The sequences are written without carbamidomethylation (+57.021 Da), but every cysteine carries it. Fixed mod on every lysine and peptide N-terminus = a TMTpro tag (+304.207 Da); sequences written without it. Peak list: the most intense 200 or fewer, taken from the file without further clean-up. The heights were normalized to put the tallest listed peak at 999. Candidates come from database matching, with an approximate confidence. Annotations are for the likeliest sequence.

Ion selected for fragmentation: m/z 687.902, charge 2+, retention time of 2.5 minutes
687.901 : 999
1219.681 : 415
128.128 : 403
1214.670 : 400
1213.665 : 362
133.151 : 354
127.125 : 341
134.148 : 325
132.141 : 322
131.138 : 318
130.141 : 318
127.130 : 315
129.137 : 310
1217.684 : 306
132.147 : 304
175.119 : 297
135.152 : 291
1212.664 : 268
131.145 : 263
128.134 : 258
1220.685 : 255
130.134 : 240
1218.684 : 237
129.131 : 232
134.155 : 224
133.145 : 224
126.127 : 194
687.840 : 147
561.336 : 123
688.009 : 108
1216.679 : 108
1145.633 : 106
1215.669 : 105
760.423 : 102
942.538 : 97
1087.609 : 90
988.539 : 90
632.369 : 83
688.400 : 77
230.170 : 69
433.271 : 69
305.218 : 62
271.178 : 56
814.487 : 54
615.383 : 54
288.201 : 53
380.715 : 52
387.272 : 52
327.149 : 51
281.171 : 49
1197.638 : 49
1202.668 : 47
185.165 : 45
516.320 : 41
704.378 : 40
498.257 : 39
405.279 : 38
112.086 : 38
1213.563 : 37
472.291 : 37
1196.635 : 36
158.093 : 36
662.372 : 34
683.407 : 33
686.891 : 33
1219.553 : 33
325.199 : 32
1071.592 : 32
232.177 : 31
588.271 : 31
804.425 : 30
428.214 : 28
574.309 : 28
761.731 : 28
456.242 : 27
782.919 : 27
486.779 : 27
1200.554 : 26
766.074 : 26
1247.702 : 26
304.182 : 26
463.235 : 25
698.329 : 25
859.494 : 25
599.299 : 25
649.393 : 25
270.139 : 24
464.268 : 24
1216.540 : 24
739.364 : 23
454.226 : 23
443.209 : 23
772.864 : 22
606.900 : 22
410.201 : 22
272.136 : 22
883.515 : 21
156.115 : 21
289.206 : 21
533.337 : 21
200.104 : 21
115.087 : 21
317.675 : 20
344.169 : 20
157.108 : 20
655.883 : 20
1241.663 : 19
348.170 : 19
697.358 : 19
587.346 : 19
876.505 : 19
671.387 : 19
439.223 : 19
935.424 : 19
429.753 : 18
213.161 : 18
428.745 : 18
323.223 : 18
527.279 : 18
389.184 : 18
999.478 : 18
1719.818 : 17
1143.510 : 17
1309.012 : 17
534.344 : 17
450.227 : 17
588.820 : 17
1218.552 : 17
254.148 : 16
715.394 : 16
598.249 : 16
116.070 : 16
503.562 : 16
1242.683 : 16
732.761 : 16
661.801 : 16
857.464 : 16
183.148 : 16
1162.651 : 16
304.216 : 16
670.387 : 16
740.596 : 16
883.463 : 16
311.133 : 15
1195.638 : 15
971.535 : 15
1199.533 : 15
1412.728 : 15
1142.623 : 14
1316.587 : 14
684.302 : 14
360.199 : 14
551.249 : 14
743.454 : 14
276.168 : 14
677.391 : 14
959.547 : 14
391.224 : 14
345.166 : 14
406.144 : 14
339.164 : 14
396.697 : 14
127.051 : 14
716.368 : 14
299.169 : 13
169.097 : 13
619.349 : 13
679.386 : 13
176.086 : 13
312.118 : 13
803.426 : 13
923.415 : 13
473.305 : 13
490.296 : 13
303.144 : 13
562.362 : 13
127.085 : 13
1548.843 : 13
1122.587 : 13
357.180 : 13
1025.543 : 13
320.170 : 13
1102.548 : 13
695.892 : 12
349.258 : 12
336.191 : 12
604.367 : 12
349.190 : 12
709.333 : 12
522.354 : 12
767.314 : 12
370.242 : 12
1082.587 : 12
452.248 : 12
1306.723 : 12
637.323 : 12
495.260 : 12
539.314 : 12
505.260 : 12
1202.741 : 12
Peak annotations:
ion	m/z
y1	175.12
y2	288.20
y3	387.27
y4	516.32
y5	615.38
y6	743.45
y7	814.49
y8	942.54
b1	433.27
b2	561.34
b3	632.37
b4	760.42
b5	859.49
b6	988.54
b7	1087.61
y1-18	157.11
y1-17	158.09
y2-17	271.18
y3-17	370.24
a1	405.28
a2	533.34
a3	604.37
precursor-17^2	679.39
precursor^2	687.90
int(AQV)	299.17
int(QVE-18)	339.16
int(QVE)	357.18
int(AQVE)	428.21
int(QVEV)	456.24
imm(R-17)	112.09
reporter	126.13
reporter	127.13
reporter	127.13
reporter	128.13
reporter	128.13
reporter	129.13
reporter	129.14
reporter	130.13
reporter	130.14
reporter	131.14
reporter	131.15
reporter	132.14
reporter	132.15
reporter	133.15
reporter	133.15
reporter	134.15
reporter	134.16
reporter	135.15
y2 13C	289.21
precursor^2 13C	688.40
Candidate peptides: {"QQAQVEVIR": 0.99}
Modified residues: only the fixed ones
Elemental formula: C53[13C]7H104N16[15N]2O18
Monoisotopic mass: 1373.7952 Da
Matched intensity: 58%
Bonds covered: 8 of 8
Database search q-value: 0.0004
Protein match: Intermembrane lipid transfer protein VPS13C (VPS13C, Q709C8)
Taxon: Homo sapiens
Measured neutral mass: 1373.789 Da

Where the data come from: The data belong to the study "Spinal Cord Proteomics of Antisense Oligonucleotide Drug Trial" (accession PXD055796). The biological source of the sample is Homo sapiens. Conditions of this sample: run type: fraction series; material: spinal cord tissue; extract: high-pH reversed-phase peptide fraction; fraction: 57. Enzyme used for proteolysis: trypsin. Data were collected with HCD fragmentation on Orbitrap Astral.